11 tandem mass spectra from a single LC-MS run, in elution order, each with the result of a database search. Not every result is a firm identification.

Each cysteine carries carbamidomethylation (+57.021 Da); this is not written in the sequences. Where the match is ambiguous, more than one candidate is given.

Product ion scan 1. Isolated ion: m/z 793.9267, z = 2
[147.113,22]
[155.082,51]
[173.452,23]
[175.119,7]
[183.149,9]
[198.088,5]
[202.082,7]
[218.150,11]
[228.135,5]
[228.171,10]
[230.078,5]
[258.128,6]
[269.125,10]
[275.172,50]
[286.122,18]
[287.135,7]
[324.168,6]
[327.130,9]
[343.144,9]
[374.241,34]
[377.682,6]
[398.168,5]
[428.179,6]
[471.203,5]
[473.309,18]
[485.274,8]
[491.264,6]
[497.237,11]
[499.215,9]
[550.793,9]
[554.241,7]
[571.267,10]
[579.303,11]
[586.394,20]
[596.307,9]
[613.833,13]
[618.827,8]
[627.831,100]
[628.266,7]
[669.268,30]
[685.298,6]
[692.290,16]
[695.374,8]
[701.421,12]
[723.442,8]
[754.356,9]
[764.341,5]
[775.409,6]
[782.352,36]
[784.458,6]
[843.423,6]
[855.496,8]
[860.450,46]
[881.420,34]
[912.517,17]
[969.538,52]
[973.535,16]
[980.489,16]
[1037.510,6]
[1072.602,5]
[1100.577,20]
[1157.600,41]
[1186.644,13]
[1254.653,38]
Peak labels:
175.119  y1
860.450  y7
973.535  y8
1072.602  y9
1186.644  y10
287.135  b4
843.423  y7-NH3
198.088  b3-H2O
269.125  b4-H2O
497.237  b6-NH3
596.307  b7-NH3
Possible sequences:
* AGSAINVLPVHSQHR picked at isotope +1: very likely
PTMs: none

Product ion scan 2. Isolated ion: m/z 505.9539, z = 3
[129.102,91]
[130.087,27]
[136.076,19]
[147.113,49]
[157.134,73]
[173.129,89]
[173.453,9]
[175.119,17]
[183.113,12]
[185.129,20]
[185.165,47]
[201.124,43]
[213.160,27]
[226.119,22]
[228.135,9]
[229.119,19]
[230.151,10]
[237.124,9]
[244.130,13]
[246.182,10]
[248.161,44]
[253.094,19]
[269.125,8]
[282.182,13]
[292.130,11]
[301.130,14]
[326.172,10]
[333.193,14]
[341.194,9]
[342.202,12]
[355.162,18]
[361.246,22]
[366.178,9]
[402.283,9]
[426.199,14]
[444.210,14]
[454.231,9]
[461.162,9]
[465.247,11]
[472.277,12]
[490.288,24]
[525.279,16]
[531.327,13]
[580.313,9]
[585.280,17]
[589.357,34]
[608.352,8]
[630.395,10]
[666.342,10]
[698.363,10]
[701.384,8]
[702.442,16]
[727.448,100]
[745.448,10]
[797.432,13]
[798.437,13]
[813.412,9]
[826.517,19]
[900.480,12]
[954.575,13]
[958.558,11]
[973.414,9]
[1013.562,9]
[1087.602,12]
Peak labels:
147.113  y1
248.161  y2
361.246  y3
490.288  y4
589.357  y5
702.442  y6
958.558  y8
1087.602  y9
608.352  y10²⁺
701.384  y12²⁺
185.129  b2
813.412  b7
129.102  y1-H2O
130.087  y1-NH3
230.151  y2-H2O
472.277  y4-H2O
157.134  a2
342.202  IVE internal
444.210  ADKE internal
Possible sequences:
* IADKEQQIVELTK picked at isotope +1: near certain
PTMs: none

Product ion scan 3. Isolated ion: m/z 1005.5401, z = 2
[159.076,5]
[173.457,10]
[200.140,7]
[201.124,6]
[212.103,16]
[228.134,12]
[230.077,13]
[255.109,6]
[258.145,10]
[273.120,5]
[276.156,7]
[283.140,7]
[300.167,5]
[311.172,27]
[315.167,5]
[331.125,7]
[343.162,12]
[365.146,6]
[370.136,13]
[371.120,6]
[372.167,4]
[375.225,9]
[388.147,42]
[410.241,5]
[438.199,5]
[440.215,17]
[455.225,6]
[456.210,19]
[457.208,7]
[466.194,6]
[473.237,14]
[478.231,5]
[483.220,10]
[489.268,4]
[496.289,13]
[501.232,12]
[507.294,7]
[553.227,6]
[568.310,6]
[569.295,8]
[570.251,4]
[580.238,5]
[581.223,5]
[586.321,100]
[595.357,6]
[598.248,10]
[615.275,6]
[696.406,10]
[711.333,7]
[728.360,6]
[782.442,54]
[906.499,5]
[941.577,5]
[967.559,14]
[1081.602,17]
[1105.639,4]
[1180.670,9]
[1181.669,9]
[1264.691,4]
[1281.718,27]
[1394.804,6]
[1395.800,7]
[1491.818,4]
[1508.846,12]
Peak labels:
276.156  y2
375.225  y3
489.268  y4
586.321  y5
782.442  y7
967.559  y9
1081.602  y10
1180.670  y11
1281.718  y12
1394.804  y13
1508.846  y14
159.076  b2
273.120  b3
388.147  b4
501.232  b5
615.275  b6
728.360  b7
258.145  y2-H2O
568.310  y5-H2O
569.295  y5-NH3
1264.691  y12-NH3
1491.818  y14-NH3
255.109  b3-H2O
370.136  b4-H2O
371.120  b4-NH3
483.220  b5-H2O
598.248  b6-NH3
711.333  b7-NH3
473.237  a5
200.140  IN-CO internal
201.124  TV internal
212.103  PN internal
228.134  IN internal
230.077  ND internal
300.167  NGK internal
311.172  VPN internal
315.167  TVN internal
331.125  TND internal
343.162  NDI internal
410.241  VPNV internal
440.215  PNVE internal
457.208  NDIN internal
507.294  PVPNV internal
1181.669  y11 iso1
1395.800  y13 iso1
Possible sequences:
* GTNDINITVNGKPVPNVEK picked at isotope +1: near certain
PTMs: none

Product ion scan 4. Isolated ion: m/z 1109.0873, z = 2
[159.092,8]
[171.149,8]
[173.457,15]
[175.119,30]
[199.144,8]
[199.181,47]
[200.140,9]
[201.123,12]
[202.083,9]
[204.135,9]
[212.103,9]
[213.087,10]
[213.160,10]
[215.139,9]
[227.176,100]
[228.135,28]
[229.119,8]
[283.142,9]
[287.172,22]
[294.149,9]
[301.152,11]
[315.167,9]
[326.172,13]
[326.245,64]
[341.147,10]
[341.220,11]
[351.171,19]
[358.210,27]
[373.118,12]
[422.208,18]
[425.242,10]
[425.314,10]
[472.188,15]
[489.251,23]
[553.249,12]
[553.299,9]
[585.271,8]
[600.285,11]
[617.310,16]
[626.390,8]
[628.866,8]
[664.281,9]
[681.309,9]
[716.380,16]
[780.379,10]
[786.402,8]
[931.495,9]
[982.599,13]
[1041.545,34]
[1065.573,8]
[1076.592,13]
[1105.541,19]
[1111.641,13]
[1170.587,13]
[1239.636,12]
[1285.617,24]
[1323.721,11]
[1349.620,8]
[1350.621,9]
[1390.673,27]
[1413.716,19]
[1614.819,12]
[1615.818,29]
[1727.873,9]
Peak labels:
294.149  y2
351.171  y3
422.208  y4
553.249  y5
681.309  y6
780.379  y7
1105.541  y10
1349.620  y12
227.176  b2
326.245  b3
425.314  b4
626.390  b6
982.599  b9
1111.641  b10
1323.721  b12
287.172  y3-CH4SO
358.210  y4-CH4SO
489.251  y5-CH4SO
617.310  y6-CH4SO
664.281  y6-NH3
716.380  y7-CH4SO
1041.545  y10-CH4SO
1170.587  y11-CH4SO
1285.617  y12-CH4SO
1413.716  y13-CH4SO
1727.873  y16-CH4SO
199.181  a2
1076.592  p-CH4SO²⁺
283.142  VNS-H2O internal
301.152  VNS internal
315.167  NSL internal
326.172  PDI internal
341.220  IVQ internal
425.242  PDIV internal
553.299  PDIVQ internal
1350.621  y12 iso1
Possible sequences:
* LIVVNSLKDEPDIVQMAGM(+15.99)K picked at isotope +1: near certain
PTMs: oxidation on M19

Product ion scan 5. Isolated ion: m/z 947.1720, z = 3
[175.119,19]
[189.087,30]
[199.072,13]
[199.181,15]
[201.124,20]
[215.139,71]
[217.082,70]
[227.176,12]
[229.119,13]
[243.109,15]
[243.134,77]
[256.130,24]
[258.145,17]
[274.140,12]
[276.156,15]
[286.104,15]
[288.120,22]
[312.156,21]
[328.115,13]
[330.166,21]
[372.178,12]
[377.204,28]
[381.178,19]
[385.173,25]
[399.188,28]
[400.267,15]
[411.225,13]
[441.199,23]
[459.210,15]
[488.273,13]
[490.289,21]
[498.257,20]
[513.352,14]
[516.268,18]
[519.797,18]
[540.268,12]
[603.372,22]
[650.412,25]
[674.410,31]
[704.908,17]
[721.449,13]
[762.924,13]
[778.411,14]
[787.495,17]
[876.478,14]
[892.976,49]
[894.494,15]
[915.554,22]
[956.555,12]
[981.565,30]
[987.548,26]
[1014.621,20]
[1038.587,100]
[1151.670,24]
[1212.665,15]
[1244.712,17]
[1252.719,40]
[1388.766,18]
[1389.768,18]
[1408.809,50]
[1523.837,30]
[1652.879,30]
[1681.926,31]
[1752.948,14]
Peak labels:
400.267  y3
513.352  y4
650.412  y5
721.449  y6
981.565  y8
1038.587  y9
519.797  y9²⁺
1151.670  y10
1252.719  y11
1408.809  y13
704.908  y13²⁺
1523.837  y14
1652.879  y15
876.478  y16²⁺
243.134  b2
330.166  b3
516.268  b5
312.156  b3-H2O
399.188  b4-H2O
498.257  b5-H2O
215.139  a2
488.273  a5
189.087  ES-CO internal
199.072  ES-H2O internal
201.124  SI internal
217.082  ES internal
229.119  VE internal
256.130  SSV-H2O internal
258.145  GVT internal
274.140  SSV internal
372.178  IEE internal
459.210  IEES internal
Possible sequences:
* IESSVIEESIVEN(+0.98)GVTIGPYAHLRPK picked at isotope +1: very likely
PTMs: deamidation on N13

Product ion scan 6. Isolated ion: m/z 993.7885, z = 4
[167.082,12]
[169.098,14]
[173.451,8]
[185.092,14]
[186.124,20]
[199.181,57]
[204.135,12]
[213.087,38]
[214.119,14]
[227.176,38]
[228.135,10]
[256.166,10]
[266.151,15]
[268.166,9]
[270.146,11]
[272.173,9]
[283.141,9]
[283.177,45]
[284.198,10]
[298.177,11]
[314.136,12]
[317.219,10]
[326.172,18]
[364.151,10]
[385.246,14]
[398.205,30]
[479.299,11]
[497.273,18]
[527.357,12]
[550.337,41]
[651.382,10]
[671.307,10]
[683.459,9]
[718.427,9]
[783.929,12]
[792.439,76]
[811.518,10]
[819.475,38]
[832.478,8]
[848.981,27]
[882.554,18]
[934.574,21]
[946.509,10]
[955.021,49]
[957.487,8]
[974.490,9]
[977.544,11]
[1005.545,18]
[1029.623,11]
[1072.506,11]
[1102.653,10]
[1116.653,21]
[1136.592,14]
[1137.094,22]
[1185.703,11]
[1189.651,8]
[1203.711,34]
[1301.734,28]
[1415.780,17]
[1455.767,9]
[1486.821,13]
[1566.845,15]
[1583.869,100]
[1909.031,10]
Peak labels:
204.135  y2
317.219  y3
527.357  y5
683.459  y6
811.518  y7
882.554  y8
1029.623  y9
1116.653  y10
1301.734  y12
1415.780  y13
1486.821  y14
1583.869  y15
792.439  y15²⁺
848.981  y16²⁺
1909.031  y18
955.021  y18²⁺
1005.545  y19²⁺
1136.592  y21²⁺
227.176  b2
284.198  b3
385.246  b4
934.574  b10
1203.711  b13
186.124  y2-H2O
1566.845  y15-NH3
783.929  y15-NH3²⁺
946.509  y18-NH3²⁺
1185.703  b13-H2O
199.181  a2
167.082  PS-H2O internal
169.098  AP internal
185.092  PS internal
213.087  PD internal
214.119  VN internal
268.166  PVA internal
270.146  PAT internal
283.141  PAN internal
283.177  PGK internal
314.136  DTP internal
326.172  PDI internal
364.151  FDT internal
398.205  PSVN internal
479.299  PGKPV internal
497.273  PSVNV internal
550.337  PGKPVA internal
1137.094  y21²⁺ iso1
Possible sequences:
* LIGTPGKPVAPATPSVNVFDTPDIPANGQSFAQRPIIGK picked at isotope +1: toss-up
* LIGTPGKPVAPATPSVN(+0.98)VFDTPDIPANGQSFAQRPIIGK: toss-up
The extra dalton could be deamidation or an isotope peak.

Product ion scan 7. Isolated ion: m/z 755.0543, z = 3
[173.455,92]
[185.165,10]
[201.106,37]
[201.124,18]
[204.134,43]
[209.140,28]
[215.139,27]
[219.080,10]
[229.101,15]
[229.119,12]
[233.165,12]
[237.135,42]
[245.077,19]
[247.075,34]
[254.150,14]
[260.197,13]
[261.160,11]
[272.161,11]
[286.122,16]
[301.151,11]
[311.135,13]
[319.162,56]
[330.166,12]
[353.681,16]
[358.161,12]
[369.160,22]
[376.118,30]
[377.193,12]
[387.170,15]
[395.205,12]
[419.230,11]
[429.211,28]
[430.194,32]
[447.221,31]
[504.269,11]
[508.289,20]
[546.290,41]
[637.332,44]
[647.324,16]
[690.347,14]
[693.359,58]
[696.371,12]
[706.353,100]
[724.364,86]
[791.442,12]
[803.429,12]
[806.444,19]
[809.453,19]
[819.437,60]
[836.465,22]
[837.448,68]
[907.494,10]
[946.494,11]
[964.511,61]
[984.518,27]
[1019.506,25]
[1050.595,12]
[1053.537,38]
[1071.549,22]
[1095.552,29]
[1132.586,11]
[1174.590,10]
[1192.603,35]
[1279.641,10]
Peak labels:
204.134  y2
319.162  y3
447.221  y4
546.290  y5
693.359  y6
806.444  y7
907.494  y8
964.511  y9
1095.552  y10
1192.603  y11
1279.641  y12
237.135  b2
395.205  b4
508.289  b5
637.332  b6
724.364  b7
837.448  b8
419.230  b8²⁺
984.518  b9
1071.549  b10
301.151  y3-H2O
429.211  y4-H2O
430.194  y4-NH3
946.494  y9-H2O
1174.590  y11-H2O
377.193  b4-H2O
706.353  b7-H2O
353.681  b7-H2O²⁺
819.437  b8-H2O
1053.537  b10-H2O
209.140  a2
696.371  a7
809.453  a8
201.106  PM-CO internal
201.124  SI internal
215.139  TL internal
229.101  PM internal
233.165  IF-CO internal
254.150  GTL-H2O internal
261.160  IF internal
272.161  GTL internal
286.122  PMG internal
330.166  LES internal
387.170  PMGT internal
647.324  PMGTLF internal
Possible sequences:
* HVGTLESIFSPMGTLFVQN(+0.98)GK: near certain
PTMs: deamidation on N19

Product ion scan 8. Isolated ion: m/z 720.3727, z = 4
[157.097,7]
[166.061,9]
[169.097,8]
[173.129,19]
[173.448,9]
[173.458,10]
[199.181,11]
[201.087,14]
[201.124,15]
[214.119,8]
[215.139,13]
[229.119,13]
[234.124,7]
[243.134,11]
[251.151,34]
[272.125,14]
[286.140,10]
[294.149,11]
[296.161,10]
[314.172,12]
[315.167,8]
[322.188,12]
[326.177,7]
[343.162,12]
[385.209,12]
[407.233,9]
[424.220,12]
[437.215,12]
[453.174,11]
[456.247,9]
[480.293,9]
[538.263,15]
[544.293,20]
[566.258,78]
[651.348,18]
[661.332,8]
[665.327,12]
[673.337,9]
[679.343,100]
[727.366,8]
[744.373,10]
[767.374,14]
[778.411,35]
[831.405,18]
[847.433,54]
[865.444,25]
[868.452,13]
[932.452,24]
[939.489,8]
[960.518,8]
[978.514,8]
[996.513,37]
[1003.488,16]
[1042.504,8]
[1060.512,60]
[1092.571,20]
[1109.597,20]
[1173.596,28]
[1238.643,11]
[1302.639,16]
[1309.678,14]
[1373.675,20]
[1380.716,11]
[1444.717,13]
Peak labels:
294.149  y2
407.233  y3
544.293  y4
673.337  y5
744.373  y6
831.405  y7
932.452  y8
1003.488  y9
1060.512  y10
1173.596  y11
1302.639  y12
1373.675  y13
1444.717  y14
251.151  b2
322.188  b3
437.215  b4
566.258  b5
679.343  b6
778.411  b7
865.444  b8
1092.571  b11
480.293  y4-CH4SO
868.452  y8-CH4SO
939.489  y9-CH4SO
996.513  y10-CH4SO
1042.504  y10-H2O
1109.597  y11-CH4SO
1238.643  y12-CH4SO
1309.678  y13-CH4SO
1380.716  y14-CH4SO
661.332  b6-H2O
847.433  b8-H2O
424.220  b8-H2O²⁺
960.518  b9-H2O
538.263  a5
651.348  a6
157.097  GV internal
173.129  SL-CO internal
201.087  AE internal
201.124  SL internal
214.119  GGV internal
215.139  EI-CO internal
229.119  VE internal
243.134  EI internal
272.125  AAE internal
286.140  GVE internal
296.161  ELA-H2O internal
314.172  ELA internal
315.167  SLGG internal
343.162  GGVE internal
385.209  ELAA internal
453.174  HADE internal
Possible sequences:
* IHADEIVSLGGVELAAELGATSAEHLM(+15.99)K picked at isotope +1: toss-up
* IHADEIVSLGGVELAAEIGATSAEHLM(+15.99)K picked at isotope +1: toss-up
I/L variants: identical fragment masses.

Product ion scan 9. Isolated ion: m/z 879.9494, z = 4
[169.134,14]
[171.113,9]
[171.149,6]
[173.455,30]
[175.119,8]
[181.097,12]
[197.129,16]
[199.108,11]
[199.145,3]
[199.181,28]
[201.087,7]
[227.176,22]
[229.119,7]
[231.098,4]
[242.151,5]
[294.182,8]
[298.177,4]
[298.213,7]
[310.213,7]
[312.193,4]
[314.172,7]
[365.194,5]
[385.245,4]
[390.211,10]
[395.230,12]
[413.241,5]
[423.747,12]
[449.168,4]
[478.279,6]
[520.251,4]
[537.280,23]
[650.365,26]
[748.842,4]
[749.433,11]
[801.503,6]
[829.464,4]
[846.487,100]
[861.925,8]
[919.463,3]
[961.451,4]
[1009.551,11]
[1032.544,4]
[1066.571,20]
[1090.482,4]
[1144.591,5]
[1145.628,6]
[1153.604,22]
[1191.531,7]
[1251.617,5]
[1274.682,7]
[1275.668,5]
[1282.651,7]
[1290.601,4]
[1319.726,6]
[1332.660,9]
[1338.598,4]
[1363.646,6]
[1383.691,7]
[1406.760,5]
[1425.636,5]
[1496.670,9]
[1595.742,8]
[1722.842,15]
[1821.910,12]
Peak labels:
175.119  y1
390.211  y4
537.280  y5
650.365  y6
749.433  y7
846.487  y8
423.747  y8²⁺
1009.551  y9
1066.571  y10
1153.604  y11
1282.651  y12
1383.691  y13
227.176  b2
298.213  b3
385.245  b4
1032.544  b9
1145.628  b10
1274.682  b11
1722.842  b15
861.925  b15²⁺
1821.910  b16
520.251  y5-NH3
829.464  y8-NH3
199.181  a2
169.134  VP-CO internal
171.113  PT-CO internal
181.097  PT-H2O internal
197.129  VP internal
199.108  PT internal
231.098  TE internal
294.182  PTL-H2O internal
298.177  VPT internal
310.213  PVI internal
312.193  PTL internal
413.241  PTLT internal
449.168  GFED internal
Possible sequences:
* ILASFTDQRLEGFEDVPTLTESGYPVIFGSAR picked at isotope +1: toss-up
* LLASFTENRLEGFEDVPTLTESGYPVIFGSAR picked at isotope +1: toss-up
The evidence is split between these peptides.

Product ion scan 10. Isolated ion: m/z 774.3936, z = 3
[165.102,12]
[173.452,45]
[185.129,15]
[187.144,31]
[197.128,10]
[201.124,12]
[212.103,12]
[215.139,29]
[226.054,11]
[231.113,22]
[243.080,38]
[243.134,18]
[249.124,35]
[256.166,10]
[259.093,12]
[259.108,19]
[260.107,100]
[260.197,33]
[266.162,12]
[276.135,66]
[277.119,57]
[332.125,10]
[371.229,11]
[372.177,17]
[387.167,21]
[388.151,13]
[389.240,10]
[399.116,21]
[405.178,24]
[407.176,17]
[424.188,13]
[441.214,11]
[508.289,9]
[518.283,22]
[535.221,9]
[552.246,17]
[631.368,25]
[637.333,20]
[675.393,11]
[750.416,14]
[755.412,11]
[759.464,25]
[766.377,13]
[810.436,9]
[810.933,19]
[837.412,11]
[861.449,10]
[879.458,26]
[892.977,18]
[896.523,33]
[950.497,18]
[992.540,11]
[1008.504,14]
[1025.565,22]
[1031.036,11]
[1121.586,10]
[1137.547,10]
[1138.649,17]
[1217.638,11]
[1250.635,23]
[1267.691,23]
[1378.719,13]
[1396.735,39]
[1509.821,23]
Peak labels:
260.197  y2
389.240  y3
518.283  y4
631.368  y5
759.464  y6
896.523  y7
1025.565  y8
1138.649  y9
1267.691  y10
1396.735  y11
1509.821  y12
755.412  y12²⁺
892.977  y14²⁺
1031.036  y16²⁺
260.107  b2
407.176  b3
371.229  y3-H2O
1378.719  y11-H2O
810.436  y13-H2O²⁺
810.933  y13-NH3²⁺
243.080  b2-NH3
372.177  IEE internal
387.167  QFE-H2O internal
405.178  QFE internal
424.188  FEF internal
508.289  LEHK internal
552.246  QFEF internal
Possible sequences:
* MQFEFQIEELEHKIEELK picked at isotope +1: near certain
PTMs: none

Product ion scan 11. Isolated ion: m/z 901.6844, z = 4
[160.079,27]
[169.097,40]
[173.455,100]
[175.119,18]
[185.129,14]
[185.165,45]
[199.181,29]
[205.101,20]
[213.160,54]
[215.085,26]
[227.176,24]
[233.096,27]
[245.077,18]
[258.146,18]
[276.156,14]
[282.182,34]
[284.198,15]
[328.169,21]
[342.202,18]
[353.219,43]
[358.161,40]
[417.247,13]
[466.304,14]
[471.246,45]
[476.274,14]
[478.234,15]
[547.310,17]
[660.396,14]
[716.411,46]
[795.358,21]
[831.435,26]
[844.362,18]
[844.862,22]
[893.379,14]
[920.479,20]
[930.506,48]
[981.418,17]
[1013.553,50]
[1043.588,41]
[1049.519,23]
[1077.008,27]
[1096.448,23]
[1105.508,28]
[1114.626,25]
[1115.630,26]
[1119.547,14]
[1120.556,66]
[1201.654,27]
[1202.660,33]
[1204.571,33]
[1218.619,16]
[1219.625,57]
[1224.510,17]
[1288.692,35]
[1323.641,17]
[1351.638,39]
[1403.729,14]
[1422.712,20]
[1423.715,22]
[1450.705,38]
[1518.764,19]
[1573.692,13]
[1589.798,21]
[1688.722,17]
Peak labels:
276.156  y2
478.234  y4
795.358  y7
981.418  y9
1096.448  y10
1224.510  y11
844.362  y15²⁺
1077.008  y20²⁺
233.096  b2
1105.508  b9
1204.571  b10
1351.638  b11
1450.705  b12
258.146  y2-H2O
215.085  b2-H2O
328.169  b3-H2O
205.101  a2
1323.641  a11
1422.712  a12
282.182  PAL internal
342.202  LLD internal
353.219  PALA internal
466.304  PALAL internal
844.862  y15²⁺ iso1
1423.715  a12 iso1
Possible sequences:
* MTLLDDMREVFVPALALN(+0.98)GYKQDADSTEAMEK picked at isotope +1: very likely
PTMs: deamidation on N18

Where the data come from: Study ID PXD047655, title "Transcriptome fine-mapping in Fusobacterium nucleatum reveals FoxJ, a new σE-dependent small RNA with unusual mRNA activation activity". This one is from Fusobacterium nucleatum subsp. nucleatum ATCC 23726. Conditions of this sample: strain: ATCC 23726; material: cells; genome: NZ_CP028109.1. Digestion: trypsin. Fragment spectra were generated by HCD and measured on Orbitrap Fusion.